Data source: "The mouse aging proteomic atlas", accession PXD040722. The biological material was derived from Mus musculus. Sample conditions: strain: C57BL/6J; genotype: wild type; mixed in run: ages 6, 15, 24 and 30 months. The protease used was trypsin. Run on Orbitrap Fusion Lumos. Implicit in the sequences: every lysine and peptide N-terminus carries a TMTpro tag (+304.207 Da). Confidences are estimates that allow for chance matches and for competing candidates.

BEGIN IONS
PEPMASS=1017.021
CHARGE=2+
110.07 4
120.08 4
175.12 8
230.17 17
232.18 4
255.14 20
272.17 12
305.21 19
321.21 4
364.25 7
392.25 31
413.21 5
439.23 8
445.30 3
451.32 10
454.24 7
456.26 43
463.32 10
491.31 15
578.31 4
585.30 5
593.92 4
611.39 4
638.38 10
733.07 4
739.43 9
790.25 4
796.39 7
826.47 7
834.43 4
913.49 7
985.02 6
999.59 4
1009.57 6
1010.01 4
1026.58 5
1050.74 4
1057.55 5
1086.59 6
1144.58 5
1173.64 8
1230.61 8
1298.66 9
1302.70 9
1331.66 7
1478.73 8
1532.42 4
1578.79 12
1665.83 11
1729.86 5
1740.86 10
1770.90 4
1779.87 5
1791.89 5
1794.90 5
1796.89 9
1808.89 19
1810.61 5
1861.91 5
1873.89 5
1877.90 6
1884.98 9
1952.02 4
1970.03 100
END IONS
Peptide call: SVFTSSLFQM(ox)EPSPR
Est. probability: 0.99
Next best: none
Modifications: oxidation on M10
Calculated monoisotopic mass: 2032.0260 Da
Backbone bonds with an ion: 12 of 14
Source protein: Rho GTPase-activating protein 31 (Arhgap31, A6X8Z5)
Organism: Mus musculus
Observed mass: 2032.027 Da
Annotated peaks: 175.12 y1+ | 272.17 y2+ | 456.26 y4+ | 585.30 y5+ | 392.25 b1+ | 491.31 b2+ | 638.38 b3+ | 739.43 b4+ | 826.47 b5+ | 913.49 b6+ | 1026.58 b7+ | 1173.64 b8+ | 255.14 y2-NH3+ | 439.23 y4-NH3+ | 1230.61 y11-CH4SO+ | 1331.66 y12-CH4SO+ | 1478.73 y13-CH4SO+ | 364.25 a1+ | 463.32 a2+ | 985.02 precursor-CH4SO++ | 120.08 Imm-F | 305.21 whole tag